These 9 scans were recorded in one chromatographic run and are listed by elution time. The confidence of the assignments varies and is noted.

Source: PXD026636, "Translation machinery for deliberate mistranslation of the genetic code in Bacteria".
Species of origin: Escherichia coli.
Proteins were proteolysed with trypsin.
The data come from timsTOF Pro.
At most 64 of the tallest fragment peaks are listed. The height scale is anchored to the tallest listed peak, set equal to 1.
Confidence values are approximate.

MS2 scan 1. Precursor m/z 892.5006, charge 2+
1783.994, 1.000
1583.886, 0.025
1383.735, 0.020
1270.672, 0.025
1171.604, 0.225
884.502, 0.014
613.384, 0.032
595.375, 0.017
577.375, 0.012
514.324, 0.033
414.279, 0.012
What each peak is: {"y10": 1171.60, "y11 +V": 1270.67, "y12 +L": 1383.74, "y14 +TV": 1583.89, "b5": 514.32, "b6 +V": 613.38, "b6-H2O": 595.38, "parent": 1783.99}
Best hit: VTTVLVPSQLQDKNNK
Reliability: 0.90

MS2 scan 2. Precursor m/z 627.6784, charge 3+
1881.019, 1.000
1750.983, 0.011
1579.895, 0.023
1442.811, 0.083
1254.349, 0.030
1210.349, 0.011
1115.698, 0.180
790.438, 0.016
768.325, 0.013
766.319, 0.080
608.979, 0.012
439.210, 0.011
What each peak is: {"y10": 1115.70, "y13 +PDD": 1442.81, "y14 +H": 1579.90, "y14++": 790.44, "b4": 439.21, "b7 +PDD": 766.32, "parent": 1881.02}
Best hit: MAVHPDDPPRPILGLPR
Reliability: 0.60

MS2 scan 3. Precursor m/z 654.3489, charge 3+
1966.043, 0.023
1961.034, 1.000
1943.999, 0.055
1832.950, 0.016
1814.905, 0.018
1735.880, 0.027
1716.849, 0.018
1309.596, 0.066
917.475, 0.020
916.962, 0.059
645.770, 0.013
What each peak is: {"y16": 1735.88, "y17 +P": 1832.95, "y17++": 916.96, "b17": 1814.91, "parent": 1961.03}
Best hit: KPGMDRSDLFNVNAGIVK
Reliability: 0.60

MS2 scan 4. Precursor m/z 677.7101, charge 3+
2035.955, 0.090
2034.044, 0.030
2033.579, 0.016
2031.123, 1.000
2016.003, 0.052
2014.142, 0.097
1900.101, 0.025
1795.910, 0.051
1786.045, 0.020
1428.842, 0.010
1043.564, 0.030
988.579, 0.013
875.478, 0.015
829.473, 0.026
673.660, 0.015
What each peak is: {"y8": 875.48, "y9 +I": 988.58, "y13": 1428.84, "y16 +KTQ": 1786.05, "y17 +N": 1900.10, "b7": 829.47, "b9 +DV": 1043.56, "parent": 2031.12}
Best hit: MNKTQLIDVIAEKAELSK
Reliability: 0.90

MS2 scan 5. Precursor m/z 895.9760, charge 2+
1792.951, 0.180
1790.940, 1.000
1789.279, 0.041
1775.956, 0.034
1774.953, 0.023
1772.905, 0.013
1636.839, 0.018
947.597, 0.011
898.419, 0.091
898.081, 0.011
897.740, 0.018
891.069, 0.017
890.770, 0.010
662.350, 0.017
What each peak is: {"b6": 662.35, "parent": 1790.94}
Best hit: GTVKEFGLWDVVQQGK
Reliability: 0.60

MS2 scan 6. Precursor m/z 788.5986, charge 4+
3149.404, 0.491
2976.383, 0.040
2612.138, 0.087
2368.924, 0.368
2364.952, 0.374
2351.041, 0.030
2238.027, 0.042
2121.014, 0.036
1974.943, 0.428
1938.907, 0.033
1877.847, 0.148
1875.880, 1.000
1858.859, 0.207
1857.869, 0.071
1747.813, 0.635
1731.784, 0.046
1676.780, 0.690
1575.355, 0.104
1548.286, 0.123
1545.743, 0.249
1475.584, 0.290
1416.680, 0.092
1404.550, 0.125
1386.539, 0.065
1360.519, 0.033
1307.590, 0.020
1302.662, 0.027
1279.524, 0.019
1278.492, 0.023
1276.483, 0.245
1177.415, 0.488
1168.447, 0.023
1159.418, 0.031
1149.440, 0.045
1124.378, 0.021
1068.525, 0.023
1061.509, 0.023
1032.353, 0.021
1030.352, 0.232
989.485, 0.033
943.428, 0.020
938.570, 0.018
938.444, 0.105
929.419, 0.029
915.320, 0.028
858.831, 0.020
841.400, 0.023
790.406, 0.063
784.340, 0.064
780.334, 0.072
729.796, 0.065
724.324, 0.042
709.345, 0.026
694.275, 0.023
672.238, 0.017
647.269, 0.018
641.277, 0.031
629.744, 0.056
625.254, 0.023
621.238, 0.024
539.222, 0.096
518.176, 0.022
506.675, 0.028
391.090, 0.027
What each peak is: {"y12": 1416.68, "y13 +E": 1545.74, "y14 +M": 1676.78, "y15 +A": 1747.81, "y16 +Q": 1875.88, "y16++": 938.44, "y17 +V": 1974.94, "y18++ +F": 1061.51, "b6": 539.22, "b9 +TC[+57.0215]D": 915.32, "b10 +D": 1030.35, "b11 +F": 1177.42, "b12 +V": 1276.48, "b13 +Q": 1404.55, "b14 +A": 1475.58, "y16-H2O": 1857.87, "y16-NH3": 1858.86, "b10-H2O++": 506.68, "b11-H2O": 1159.42, "b12-H2O++": 629.74, "b13-H2O": 1386.54, "b13-NH3++": 694.28, "parent-NH3++++": 784.34, "internal C[+57.0215]DD": 391.09}
Best hit: HDGSAATC[+57.0215]DDFVQAMEDASNVDLSHFRR
Reliability: 0.90

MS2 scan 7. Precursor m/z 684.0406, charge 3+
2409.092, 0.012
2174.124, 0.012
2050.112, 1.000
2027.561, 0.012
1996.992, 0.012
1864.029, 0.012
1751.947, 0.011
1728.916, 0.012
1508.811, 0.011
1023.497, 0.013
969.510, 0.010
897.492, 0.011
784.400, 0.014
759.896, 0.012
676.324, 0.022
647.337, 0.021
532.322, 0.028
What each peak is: {"y4": 532.32, "y6 +HD": 784.40, "y7 +L": 897.49, "y13": 1508.81, "y15 +KD": 1751.95, "b9": 969.51, "b14++": 759.90, "b16 +PL": 1728.92, "b10-NH3": 1023.50, "parent": 2050.11}
Best hit: GQIKDNAIEALLHDPLFR
Reliability: 0.90

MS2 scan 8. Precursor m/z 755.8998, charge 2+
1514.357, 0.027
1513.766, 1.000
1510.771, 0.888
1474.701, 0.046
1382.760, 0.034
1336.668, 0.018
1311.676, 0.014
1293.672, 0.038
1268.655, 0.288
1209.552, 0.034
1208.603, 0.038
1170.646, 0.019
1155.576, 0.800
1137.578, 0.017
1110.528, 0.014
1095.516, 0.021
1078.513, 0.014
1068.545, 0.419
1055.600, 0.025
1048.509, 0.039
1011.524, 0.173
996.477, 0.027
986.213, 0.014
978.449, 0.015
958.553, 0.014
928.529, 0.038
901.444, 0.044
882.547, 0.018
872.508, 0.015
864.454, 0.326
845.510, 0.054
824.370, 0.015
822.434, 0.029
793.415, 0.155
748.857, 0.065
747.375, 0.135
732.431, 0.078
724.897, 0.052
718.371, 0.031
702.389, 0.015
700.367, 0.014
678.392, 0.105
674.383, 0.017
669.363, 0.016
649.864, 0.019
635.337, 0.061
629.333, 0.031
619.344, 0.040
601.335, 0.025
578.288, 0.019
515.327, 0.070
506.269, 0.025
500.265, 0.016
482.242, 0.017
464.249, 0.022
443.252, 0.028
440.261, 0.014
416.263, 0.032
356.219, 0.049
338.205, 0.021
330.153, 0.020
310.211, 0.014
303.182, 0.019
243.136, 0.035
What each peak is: {"y2 +QR": 303.18, "y3 +L": 416.26, "y4 +V": 515.33, "y5 +Y": 678.39, "y6 +D": 793.42, "y7 +A": 864.45, "y8 +F": 1011.52, "y8++": 506.27, "y9 +G": 1068.55, "y10 +S": 1155.58, "y10++": 578.29, "y11 +I": 1268.66, "b2 +EL": 243.14, "b3 +I": 356.22, "b4 +S": 443.25, "b5 +G": 500.27, "b7 +FA": 718.37, "b9 +DY": 996.48, "b10 +V": 1095.52, "b11 +L": 1208.60, "b12 +Q": 1336.67, "y10-H2O": 1137.58, "b3-H2O": 338.21, "b6-H2O": 629.33, "b7-H2O": 700.37, "b9-H2O": 978.45, "parent-NH3++": 747.38}
Best hit: ELISGFADYVLQR
Reliability: 0.99

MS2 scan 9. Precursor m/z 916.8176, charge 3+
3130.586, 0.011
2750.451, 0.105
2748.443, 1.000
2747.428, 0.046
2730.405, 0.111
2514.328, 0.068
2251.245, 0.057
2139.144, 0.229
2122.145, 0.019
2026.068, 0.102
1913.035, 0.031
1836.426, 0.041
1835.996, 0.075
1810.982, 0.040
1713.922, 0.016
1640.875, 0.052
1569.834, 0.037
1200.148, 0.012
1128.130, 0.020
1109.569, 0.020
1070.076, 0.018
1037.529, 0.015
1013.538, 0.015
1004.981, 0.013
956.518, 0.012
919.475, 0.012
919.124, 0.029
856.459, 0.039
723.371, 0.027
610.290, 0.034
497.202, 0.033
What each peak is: {"y13": 1569.83, "y15++ +AA": 856.46, "y16 +V": 1810.98, "y17++ +T": 956.52, "y18 +N": 2026.07, "y18++": 1013.54, "y19 +L": 2139.14, "y19++": 1070.08, "y21++ +FI": 1200.15, "y22 +D": 2514.33, "b4": 497.20, "b5 +I": 610.29, "b6 +L": 723.37, "b9 +NTV": 1037.53, "y19-NH3": 2122.15, "parent": 2748.44}
Best hit: SFDFILNTVAAPHNLDDFTTLLKR
Reliability: 0.90